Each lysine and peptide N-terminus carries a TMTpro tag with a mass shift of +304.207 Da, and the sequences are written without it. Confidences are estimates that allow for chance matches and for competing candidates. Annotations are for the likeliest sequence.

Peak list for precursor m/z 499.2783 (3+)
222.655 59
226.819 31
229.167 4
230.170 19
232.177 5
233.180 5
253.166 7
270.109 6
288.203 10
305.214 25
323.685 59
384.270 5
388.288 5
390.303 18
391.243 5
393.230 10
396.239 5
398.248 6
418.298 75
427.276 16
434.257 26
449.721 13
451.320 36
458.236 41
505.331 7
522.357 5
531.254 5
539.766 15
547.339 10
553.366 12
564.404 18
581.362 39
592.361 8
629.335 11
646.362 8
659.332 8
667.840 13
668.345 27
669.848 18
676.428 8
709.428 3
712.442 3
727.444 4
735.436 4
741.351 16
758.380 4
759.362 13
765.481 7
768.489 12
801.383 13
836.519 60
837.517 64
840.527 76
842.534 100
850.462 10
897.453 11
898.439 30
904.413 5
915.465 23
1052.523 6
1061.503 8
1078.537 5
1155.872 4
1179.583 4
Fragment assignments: 418.298 [b1+]; 222.655 [y3++]; 323.685 [y5++]; 458.236 [y8++]; 581.362 [b2+]; 898.439 [y8-NH3+]; 305.214 [intact tag]; 915.465 [y8+]; 390.303 [a1+]; 427.276 [y3-NH3+]; 539.766 [y9++]; 449.721 [y8-NH3++]; 801.383 [y7-NH3+]; 553.366 [a2+]; 629.335 [y5-NH3+]; 897.453 [y8-H2O+]; 850.462 [b5+]; 646.362 [y5+]; 1061.503 [y9-NH3+]; 1052.523 [b7+]; 270.109 [internal PGD]; 531.254 [y9-NH3++]; 735.436 [b4+]
Interpretation: LYPGDSDIRR
P(correct): 99%
Other possibilities: none in contention
Modified residues: only the fixed ones; Theoretical neutral mass: 1494.8115 Da; Mass error: +1.0 ppm; Matched intensity: 43%; Bonds covered: 5 of 9; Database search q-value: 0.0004; Protein's organism: Bdellovibrio bacteriovorus; Observed mass: 1494.813 Da; Residues the ladder does not order: P3-G4, S6-D7, I8-R10

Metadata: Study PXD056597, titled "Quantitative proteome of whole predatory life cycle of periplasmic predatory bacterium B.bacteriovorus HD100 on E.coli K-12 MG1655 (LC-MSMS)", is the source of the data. The sample analysed here came from Bdellovibrio bacteriovorus HD100. Sample details: strain: HD100 and K-12 MG1655; material: cell pellet; genotype: wild type; medium: Ca/HEPES buffer. Enzyme: trypsin. Mass spectrometer used: Orbitrap Fusion Lumos.